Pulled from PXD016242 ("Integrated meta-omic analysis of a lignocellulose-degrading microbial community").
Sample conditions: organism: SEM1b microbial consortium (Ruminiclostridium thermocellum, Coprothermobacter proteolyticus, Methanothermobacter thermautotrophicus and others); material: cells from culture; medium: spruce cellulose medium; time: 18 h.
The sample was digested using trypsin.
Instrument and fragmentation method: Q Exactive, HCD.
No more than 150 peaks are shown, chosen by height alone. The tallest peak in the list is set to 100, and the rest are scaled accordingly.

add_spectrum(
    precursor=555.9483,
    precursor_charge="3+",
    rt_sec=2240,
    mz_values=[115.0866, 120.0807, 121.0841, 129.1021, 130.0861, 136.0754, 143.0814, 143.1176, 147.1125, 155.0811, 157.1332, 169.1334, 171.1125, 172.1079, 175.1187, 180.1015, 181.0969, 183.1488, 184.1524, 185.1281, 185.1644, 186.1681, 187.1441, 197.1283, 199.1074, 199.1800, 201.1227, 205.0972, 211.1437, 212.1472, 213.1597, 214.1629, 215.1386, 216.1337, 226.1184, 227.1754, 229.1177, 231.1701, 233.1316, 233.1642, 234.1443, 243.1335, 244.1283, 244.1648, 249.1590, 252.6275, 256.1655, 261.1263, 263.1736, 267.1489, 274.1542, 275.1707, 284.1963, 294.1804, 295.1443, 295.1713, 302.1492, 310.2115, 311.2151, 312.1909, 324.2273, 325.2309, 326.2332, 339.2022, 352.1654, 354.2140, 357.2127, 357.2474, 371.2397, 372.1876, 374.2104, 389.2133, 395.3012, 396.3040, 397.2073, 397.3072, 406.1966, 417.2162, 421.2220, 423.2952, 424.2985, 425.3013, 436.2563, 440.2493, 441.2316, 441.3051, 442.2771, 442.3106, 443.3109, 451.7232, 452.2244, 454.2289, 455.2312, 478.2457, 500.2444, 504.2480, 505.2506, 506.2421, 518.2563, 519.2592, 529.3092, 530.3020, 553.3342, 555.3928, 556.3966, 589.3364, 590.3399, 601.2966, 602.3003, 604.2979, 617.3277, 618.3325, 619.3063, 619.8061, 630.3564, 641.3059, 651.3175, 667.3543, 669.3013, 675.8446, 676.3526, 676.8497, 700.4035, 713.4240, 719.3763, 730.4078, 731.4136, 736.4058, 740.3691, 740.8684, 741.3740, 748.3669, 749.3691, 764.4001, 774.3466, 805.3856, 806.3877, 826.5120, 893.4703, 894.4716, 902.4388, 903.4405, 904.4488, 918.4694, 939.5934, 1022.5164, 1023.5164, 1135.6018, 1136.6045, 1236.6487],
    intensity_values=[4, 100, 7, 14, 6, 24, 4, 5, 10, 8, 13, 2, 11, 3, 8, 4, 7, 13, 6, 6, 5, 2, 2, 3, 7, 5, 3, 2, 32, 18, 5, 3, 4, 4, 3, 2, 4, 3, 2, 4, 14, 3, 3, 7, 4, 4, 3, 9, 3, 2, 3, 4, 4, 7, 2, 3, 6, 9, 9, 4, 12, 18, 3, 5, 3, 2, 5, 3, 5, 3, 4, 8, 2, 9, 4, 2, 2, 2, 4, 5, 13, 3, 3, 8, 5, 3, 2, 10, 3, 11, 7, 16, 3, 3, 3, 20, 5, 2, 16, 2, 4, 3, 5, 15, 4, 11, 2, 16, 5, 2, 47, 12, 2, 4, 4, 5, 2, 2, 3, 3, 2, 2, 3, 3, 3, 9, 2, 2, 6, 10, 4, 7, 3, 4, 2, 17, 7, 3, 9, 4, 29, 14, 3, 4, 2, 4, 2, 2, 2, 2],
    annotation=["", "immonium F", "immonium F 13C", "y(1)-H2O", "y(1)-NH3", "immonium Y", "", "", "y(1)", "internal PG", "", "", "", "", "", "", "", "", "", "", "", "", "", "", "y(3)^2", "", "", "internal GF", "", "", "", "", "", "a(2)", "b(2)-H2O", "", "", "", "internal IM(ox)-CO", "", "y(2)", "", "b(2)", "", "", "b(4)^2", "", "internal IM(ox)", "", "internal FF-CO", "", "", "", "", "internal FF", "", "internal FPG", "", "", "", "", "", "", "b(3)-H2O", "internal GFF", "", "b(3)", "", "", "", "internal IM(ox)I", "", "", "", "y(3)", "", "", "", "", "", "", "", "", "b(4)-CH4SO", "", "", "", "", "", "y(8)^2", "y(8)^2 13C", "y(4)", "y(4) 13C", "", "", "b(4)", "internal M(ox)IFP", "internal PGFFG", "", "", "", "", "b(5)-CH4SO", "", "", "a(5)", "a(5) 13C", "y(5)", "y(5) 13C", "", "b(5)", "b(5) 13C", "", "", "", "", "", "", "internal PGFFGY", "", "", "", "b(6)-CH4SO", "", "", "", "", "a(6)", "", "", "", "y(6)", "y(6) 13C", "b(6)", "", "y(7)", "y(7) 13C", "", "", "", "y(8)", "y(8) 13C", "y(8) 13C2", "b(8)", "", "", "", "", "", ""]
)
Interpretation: DKIM(ox)IFPGFFGYSK
ID confidence: firm, 99%
Other contenders: n/a
Monoisotopic mass: 1664.8273 Da; Mass error: -2.5 ppm; Share of listed intensity explained: 50%; From protein: Aspartokinase (Cthe_1375, A3DF78); Residues: 174-187; Species: Acetivibrio thermocellus; Observed mass: 1664.823 Da; Residues whose order the peaks leave open: D1-K2